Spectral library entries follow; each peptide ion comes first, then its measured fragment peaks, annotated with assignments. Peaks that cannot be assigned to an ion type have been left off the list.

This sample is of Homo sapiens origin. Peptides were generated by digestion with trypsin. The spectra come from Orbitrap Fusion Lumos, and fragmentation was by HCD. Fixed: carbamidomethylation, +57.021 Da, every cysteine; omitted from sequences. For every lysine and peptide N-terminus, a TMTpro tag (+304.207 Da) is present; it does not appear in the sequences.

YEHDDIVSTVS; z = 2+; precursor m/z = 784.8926
110.071 1 imm. H
173.128 2 int. TV-CO
201.123 1 int. TV
205.118 1 y2
305.214 1 cleaved tag
468.278 2 b1
473.716 2 b5-H2O(2+)
482.720 100 b5(2+)
530.258 1 b6-H2O(2+)
539.263 39 b6(2+)
588.797 11 b7(2+)
597.321 4 b2
623.307 8 b8-H2O(2+)
632.313 2 b8(2+)
673.831 1 b9-H2O(2+)
734.380 2 b3
849.408 2 b4
964.433 7 b5
1077.518 4 b6
1176.587 2 b7
Chance of being right: 0.99